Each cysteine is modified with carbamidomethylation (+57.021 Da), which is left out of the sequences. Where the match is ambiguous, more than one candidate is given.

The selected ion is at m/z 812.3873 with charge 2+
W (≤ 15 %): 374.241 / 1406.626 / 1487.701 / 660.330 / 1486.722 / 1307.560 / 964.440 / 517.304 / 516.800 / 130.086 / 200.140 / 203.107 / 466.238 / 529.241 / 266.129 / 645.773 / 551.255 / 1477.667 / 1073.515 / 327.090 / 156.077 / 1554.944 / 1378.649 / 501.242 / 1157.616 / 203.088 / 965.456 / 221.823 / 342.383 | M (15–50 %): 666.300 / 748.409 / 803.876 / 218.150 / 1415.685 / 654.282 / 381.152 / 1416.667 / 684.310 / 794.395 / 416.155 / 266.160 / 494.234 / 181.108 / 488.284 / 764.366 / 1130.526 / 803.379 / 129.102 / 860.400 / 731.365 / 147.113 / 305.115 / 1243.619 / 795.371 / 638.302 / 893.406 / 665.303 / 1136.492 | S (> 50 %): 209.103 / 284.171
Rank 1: HAGDLGNVEAGDNGVAK, probability 99%
Mods: none | Formula: C66H106N22O26 | Monoisotopic mass: 1622.7649 Da | Backbone bonds with an ion: 15 of 16 | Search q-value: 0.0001 | Taxon: Psylliodes chrysocephalus | Order taken from the database: G11-D12
Peak annotations: 129.102 y1-H2O, 130.086 y1-NH3, 147.113 y1, 181.108 a2, 200.140 y2-H2O, 209.103 b2, 218.150 y2, 266.129 b3, 374.241 y4, 381.152 b4, 466.238 a5, 488.284 y5, 494.234 b5, 551.255 b6, 645.773 b14-NH3^2, 654.282 b14^2, 660.330 y7, 665.303 b7, 731.365 y8, 764.366 b8, 803.379 p-H2O^2, 803.876 p-NH3^2, 860.400 y9, 893.406 b9, 964.440 b10, 1073.515 y11, 1130.526 y12, 1136.492 b12, 1243.619 y13, 1307.560 b14, 1406.626 b15, 1415.685 y15, 1477.667 b16, 1486.722 y16

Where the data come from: Organism of origin: Psylliodes chrysocephalus. The study asks whether the microRNA pathway regulates obligatory summer dormancy (aestivation) in the cabbage stem flea beetle. Female adults fed dsRNA against Dicer-1 and Drosha, or control dsRNA against GFP, were sampled before aestivation (5 days) and during aestivation (15 days), with controls also at 30 days. Whole-body proteomes were compared by label-free quantification. The sample: material: whole body, adult females (pool of 4). enzyme=trypsin. The mass spectrometer used was Q Exactive, with HCD as the fragmentation method.